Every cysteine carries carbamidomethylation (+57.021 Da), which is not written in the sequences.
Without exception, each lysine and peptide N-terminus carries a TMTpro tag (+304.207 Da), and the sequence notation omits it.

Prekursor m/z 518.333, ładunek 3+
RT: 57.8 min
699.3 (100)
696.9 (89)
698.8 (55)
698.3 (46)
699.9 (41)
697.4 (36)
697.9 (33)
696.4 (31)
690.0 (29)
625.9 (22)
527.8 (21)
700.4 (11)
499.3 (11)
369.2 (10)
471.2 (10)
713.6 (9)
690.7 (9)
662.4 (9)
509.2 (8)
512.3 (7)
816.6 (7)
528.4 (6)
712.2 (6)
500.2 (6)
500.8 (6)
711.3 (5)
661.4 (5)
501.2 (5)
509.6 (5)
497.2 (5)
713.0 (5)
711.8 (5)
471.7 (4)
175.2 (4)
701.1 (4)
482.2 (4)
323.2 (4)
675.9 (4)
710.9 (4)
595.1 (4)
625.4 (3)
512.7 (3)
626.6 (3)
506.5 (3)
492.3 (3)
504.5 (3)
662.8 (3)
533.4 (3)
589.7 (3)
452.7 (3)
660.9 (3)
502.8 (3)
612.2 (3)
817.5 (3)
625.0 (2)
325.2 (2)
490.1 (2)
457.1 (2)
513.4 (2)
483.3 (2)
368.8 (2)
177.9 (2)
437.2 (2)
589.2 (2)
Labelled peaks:
690.0 b7++
625.9 b6++
527.8 b4++
499.3 y4
369.2 b1++
471.2 b3++
816.6 y7
175.2 y1
817.5 y7 13C
Possible sequences: {"KGFIPVQR": "very likely, 90%"}
Mods: only the fixed ones
Chemical formula: C60[13C]14H123N15[15N]4O16
Intensity explained: 15%
Cleavages seen: 5 of 7
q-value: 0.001
Source protein: Deferrochelatase (KY5_2274, A0A291Q6R2)
Organism: Streptomyces formicae
Residues the ladder does not order: G2-F3, P5-V6

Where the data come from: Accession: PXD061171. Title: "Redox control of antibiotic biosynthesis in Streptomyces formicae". Taxon: Streptomyces formicae. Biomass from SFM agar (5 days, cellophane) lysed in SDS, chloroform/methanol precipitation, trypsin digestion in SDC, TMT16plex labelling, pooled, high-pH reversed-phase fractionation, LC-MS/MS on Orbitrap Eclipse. Recorded for this sample: material: whole-cell biomass; medium: SFM agar; time: 5 days growth. Proteins were cut into peptides with trypsin. Mass spectrometer Orbitrap Eclipse, fragmentation CID. MS2 resolution: low (0.5 m/z tolerance).